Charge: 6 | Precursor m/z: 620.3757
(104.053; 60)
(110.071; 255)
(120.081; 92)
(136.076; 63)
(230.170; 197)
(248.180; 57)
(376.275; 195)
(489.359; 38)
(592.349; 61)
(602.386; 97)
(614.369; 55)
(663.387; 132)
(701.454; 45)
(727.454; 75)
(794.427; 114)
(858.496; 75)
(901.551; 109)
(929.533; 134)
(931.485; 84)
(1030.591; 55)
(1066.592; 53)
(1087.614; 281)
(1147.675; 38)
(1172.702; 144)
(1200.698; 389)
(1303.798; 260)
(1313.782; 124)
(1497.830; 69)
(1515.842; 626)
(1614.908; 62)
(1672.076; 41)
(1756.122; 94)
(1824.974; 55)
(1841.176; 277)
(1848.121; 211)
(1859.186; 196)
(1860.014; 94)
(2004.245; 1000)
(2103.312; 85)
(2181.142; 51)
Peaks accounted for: 376.275 (y1 +K(+229.16)), 1303.798 (y8), 2004.245 (y12), 2103.312 (y13 +V), 901.551 (b4), 1030.591 (b5 +E), 1087.614 (b6 +G), 1200.698 (b7 +L), 1313.782 (b8 +L), 1515.842 (b10 +SD), 1614.908 (b11 +V), 1497.830 (b10-H2O), 1172.702 (a7), 602.386 (PFK(+229.16) internal), 701.454 (VPFK(+229.16) internal), 120.081 (F immonium), 230.170 (tag ion)
Suggested sequence: (+229.16)-K(+229.16)AQDEGLLSDVVPFK(+229.16)VPGK(+229.16)DTVTK(+229.16)
Confidence: fairly high
Modified residues: a TMT 6/10/11-plex tag on the N-terminus, a TMT 6/10/11-plex tag on K1, a TMT 6/10/11-plex tag on K15, a TMT 6/10/11-plex tag on K19 and a TMT 6/10/11-plex tag on K24 | Chemical formula: C155[13C]20H291N34[15N]5O47 | Share of listed intensity explained: 62% | Cleavages seen: 10 of 23 | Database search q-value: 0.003 | Source protein: Trifunctional enzyme subunit beta, mitochondrial (HADHB, P55084) | Position in protein: 254-277 | Organism: Homo sapiens | Order not fixed by the main ion series: K1-D4, S9-D10, P13-V16, P17-T23

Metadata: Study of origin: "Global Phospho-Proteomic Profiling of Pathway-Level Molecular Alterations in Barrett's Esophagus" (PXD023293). Organism: Homo sapiens. The sample: material: esophageal biopsy; multiplexed: Barrett's esophagus, paired adjacent normal and non-Barrett's control biopsies. The proteins underwent trypsin digestion. What were the spectra measured on? Q Exactive HF-X. Multiply charged fragments may be listed at their singly charged m/z, since the data were charge-deconvoluted.